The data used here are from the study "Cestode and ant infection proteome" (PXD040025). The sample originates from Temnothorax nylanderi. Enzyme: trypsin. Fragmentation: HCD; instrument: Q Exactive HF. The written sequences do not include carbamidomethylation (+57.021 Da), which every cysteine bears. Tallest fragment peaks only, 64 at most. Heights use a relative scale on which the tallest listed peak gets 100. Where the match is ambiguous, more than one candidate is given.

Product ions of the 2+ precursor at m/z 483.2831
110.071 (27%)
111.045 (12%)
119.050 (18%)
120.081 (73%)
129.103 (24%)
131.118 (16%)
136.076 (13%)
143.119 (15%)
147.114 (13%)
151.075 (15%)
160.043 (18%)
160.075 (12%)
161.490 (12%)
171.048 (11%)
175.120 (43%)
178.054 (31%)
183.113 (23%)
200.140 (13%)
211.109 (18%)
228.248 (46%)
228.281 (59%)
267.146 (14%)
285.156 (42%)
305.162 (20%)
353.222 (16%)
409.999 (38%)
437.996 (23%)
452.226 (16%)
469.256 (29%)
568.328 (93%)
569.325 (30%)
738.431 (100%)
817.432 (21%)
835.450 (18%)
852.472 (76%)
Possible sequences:
1) INGIVFFR	99%
Modifications: none; Error: +2.3 ppm; Intensity explained: 53%; Bond coverage: 6 of 7; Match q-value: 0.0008; Source protein: Cytochrome b-c1 complex subunit 8 (LOC112467252, A0A6J1RFF7); Position in protein: 11-18; Order not shown by the fragments: none
Marked peaks: 738.431 -> y6; 568.328 -> y4; 852.472 -> y7; 120.081 -> immonium F; 175.120 -> y1; 285.156 -> b3; 469.256 -> y3; 305.162 -> y2-NH3; 211.109 -> b2-NH3; 835.450 -> y7-NH3; 452.226 -> y3-NH3; 267.146 -> b3-H2O; 200.140 -> a2